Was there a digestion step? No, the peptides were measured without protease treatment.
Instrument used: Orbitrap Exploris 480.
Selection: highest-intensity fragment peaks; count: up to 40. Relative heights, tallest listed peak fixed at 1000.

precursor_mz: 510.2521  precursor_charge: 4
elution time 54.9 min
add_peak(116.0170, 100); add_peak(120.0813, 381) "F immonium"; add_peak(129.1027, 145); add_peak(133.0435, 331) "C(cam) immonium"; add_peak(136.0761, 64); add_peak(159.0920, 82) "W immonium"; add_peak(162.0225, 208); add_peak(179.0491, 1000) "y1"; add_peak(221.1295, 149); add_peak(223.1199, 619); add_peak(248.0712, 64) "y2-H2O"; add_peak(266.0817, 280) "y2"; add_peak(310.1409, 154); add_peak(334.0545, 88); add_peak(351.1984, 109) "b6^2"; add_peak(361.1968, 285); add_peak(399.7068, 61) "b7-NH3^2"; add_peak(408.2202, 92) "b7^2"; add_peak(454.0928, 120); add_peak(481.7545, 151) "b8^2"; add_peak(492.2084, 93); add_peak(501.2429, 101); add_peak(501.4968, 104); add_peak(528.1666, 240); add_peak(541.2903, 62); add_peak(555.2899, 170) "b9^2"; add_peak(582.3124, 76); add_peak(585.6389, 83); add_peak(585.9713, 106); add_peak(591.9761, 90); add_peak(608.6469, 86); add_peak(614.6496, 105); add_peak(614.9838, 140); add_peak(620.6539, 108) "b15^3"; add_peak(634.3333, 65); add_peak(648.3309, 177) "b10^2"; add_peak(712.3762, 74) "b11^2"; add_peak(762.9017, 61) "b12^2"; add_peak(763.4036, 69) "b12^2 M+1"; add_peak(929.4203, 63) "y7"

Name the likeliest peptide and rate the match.
- RKAGC[Carbamidomethyl]KNFFWKTFTSC[Carbamidomethyl] - 99%

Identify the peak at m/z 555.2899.
Ion: b9^2. m/z: 555.2899. Corresponds to the first 9 residues (RKAGCKNFF), charge 2+.